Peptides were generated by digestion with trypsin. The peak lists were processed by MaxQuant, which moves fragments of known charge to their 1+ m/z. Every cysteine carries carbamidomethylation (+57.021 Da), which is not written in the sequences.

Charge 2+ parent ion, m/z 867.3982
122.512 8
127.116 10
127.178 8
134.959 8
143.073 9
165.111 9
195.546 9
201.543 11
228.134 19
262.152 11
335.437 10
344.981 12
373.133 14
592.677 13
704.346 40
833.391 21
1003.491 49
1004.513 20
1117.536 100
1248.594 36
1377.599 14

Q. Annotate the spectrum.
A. {"262.152": "y2 +SR", "704.346": "y6", "833.391": "y7 +E", "1003.491": "y9 +GL", "1117.536": "y10 +N", "1248.594": "y11 +M", "1377.599": "y12 +E", "228.134": "b2 +LN", "373.133": "int(NEE)"}

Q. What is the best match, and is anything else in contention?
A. LNEEMNGLEAGQWSR, 0.99

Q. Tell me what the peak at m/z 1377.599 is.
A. Peak at m/z 1377.599, assigned y12: the last 12 residues (EMNGLEAGQWSR), charge 1+.

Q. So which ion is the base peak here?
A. Identity of m/z 1117.536: y10 - the last 10 residues (NGLEAGQWSR), charge 1+.

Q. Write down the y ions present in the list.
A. y2, y6, y7, y9, y10, y11 and y12.

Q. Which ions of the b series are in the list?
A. b2.